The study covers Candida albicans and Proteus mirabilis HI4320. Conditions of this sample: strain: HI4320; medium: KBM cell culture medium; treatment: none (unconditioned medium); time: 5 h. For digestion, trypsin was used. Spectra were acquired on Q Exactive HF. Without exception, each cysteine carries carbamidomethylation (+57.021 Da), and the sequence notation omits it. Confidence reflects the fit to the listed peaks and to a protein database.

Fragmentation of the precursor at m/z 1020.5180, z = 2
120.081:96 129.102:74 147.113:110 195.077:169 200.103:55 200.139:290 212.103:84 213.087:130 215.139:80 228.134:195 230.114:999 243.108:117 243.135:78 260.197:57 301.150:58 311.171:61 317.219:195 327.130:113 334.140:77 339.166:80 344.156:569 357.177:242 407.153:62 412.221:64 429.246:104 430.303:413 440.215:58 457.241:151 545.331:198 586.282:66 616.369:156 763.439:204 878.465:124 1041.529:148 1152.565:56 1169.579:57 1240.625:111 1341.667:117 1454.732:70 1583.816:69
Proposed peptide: TQNIELTAQYDFADLGIK [99%]
Modified residues: none
Theoretical neutral mass: 2039.0211 Da
Mass error: +0.2 ppm
Explained intensity: 95%
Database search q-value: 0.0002
Order not shown by the fragments: T1-Q2
Peak identities: 230.114 [b2] | 344.156 [b3] | 430.303 [y4] | 200.139 [internal NI-CO] | 357.177 [internal NIE] | 763.439 [y7] | 545.331 [y5] | 317.219 [y3] | 228.134 [internal NI] | 616.369 [y6] | 457.241 [b4] | 1041.529 [y9] | 213.087 [b2-NH3] | 878.465 [y8] | 1341.667 [y12] | 243.108 [internal QN] | 327.130 [b3-NH3] | 1240.625 [y11] | 147.113 [y1] | 429.246 [a4] | 120.081 [Imm-F] | 212.103 [b2-H2O] | 215.139 [internal LT] | 339.166 [internal NIE-H2O] | 243.135 [internal IE] | 334.140 [internal DFA] | 129.102 [y1-H2O] | 1454.732 [y13] | 1583.816 [y14] | 586.282 [b5] | 407.153 [internal QYD] | 440.215 [b4-NH3] | 301.150 [internal TAQ] | 260.197 [y2] | 1169.579 [y10] | 1152.565 [y10-NH3] | 200.103 [internal AQ]